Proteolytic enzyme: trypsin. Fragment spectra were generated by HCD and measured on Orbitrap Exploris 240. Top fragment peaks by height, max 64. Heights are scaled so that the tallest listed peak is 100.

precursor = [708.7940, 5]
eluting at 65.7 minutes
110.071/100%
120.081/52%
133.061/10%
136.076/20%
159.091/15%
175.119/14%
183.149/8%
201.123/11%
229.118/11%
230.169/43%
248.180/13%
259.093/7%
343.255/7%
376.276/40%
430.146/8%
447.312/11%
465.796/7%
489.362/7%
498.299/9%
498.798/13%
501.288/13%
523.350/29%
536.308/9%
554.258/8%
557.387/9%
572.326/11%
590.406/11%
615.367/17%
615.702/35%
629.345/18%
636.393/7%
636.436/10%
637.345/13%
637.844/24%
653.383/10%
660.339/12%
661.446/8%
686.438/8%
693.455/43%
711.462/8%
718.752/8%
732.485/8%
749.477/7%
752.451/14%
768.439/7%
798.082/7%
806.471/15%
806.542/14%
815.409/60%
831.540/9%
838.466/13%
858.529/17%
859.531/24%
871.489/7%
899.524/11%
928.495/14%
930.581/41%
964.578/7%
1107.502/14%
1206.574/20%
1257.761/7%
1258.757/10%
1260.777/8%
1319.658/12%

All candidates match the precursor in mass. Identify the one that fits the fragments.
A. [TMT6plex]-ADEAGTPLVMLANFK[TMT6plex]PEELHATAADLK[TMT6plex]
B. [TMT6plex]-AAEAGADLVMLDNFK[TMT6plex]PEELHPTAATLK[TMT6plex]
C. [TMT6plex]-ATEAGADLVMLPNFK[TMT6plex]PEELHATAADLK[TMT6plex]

Answer: B
The b and y ion matches total 2 for A, 16 for B and 2 for C.

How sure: 99%
Fragment matches: 110.07 Imm-H, 120.08 Imm-F, 230.17 whole tag, 376.28 y1+, 465.80 y7++, 489.36 y2+, 501.29 b3+, 572.33 b4+, 590.41 y3+, 629.35 b5+, 661.45 y4+, 718.75 y15+++, 732.49 y5+, 768.44 y12++, 815.41 b7+, 838.47 y18+++, 871.49 y19+++, 928.50 b8+, 930.58 y7+